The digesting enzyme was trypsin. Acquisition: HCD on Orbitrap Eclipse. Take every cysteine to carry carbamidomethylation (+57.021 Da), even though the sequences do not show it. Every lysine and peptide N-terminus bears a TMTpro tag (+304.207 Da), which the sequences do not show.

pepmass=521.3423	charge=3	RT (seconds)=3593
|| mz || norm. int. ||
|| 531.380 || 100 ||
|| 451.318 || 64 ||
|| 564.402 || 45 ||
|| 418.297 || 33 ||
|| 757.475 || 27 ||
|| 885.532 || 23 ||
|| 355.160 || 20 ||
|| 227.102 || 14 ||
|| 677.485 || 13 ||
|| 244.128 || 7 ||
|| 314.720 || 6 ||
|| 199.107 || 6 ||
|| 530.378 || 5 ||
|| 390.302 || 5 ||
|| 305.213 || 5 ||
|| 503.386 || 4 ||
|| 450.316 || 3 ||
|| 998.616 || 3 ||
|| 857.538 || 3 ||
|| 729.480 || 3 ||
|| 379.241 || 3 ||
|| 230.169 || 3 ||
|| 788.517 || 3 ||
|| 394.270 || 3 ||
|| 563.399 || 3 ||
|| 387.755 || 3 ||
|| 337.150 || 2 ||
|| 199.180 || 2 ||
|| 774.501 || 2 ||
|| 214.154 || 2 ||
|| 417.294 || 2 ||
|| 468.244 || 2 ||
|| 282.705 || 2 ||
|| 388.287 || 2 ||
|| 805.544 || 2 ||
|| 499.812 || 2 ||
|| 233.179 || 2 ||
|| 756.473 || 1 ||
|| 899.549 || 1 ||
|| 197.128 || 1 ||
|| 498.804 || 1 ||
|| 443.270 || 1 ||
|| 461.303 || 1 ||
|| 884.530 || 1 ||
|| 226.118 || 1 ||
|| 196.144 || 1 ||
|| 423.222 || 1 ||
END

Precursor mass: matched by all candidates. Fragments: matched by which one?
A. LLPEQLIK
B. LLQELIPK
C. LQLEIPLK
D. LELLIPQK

Answer: A
Matched b and y ions: 10 for A, 3 for B, 5 for C and 2 for D.

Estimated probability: 0.90
Close rivals: LLPEQIIK 0.05
Assigned peaks for the first candidate: 199.11 -> int(PE-CO) | 227.10 -> int(PE) | 282.71 -> y2^2 | 305.21 -> whole tag | 337.15 -> int(PEQ-H2O) | 355.16 -> int(PEQ) | 390.30 -> a1 | 418.30 -> b1 | 451.32 -> y1 | 468.24 -> int(LPEQ) | 503.39 -> a2 | 531.38 -> b2 | 564.40 -> y2 | 677.49 -> y3 | 729.48 -> a4 | 757.48 -> b4 | 788.52 -> y4-NH3 | 805.54 -> y4 | 857.54 -> a5 | 885.53 -> b5 | 998.62 -> b6